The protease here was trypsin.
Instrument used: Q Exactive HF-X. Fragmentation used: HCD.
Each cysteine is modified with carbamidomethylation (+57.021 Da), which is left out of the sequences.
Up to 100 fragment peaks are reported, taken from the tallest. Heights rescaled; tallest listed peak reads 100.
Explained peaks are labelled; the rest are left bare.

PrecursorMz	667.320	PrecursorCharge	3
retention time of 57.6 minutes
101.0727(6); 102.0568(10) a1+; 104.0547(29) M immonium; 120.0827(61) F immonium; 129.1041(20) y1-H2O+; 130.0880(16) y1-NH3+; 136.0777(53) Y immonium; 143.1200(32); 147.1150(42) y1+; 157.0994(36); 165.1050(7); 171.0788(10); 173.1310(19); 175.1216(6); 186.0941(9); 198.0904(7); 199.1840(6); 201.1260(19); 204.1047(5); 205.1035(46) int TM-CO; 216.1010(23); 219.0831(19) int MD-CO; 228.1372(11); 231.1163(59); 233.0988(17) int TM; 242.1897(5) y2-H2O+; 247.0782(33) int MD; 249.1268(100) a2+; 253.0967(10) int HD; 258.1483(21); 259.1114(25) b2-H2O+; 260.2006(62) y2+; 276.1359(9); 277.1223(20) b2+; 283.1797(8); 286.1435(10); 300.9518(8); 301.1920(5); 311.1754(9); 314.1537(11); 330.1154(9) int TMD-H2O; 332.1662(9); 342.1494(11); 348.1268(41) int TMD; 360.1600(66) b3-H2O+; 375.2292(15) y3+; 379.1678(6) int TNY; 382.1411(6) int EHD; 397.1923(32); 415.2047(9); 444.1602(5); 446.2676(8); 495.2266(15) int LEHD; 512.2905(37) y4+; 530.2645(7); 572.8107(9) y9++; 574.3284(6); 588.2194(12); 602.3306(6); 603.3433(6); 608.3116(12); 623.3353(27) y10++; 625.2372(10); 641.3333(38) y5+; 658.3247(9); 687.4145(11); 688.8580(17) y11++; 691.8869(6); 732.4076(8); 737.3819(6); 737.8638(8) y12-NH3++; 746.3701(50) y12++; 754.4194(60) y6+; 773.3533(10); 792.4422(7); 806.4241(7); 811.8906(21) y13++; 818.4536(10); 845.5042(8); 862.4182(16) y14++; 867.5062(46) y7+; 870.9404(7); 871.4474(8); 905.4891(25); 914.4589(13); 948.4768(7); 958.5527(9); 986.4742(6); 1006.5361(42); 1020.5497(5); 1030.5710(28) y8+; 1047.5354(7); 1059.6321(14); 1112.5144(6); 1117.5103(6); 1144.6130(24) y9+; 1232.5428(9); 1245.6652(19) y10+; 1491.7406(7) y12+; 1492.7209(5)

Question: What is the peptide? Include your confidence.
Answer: EFTMDMTNYLLEHDIK
Posterior probability: 99%
Alternative assignments: none
Likely interfering peptide: GASITSMLQGLEK [z=2] - 216.1010 b3+; 446.2676 y4+; 574.3284 y5+; 687.4145 y6+; 818.4536 y7+; 905.4891 y8+; 1006.5361 y9+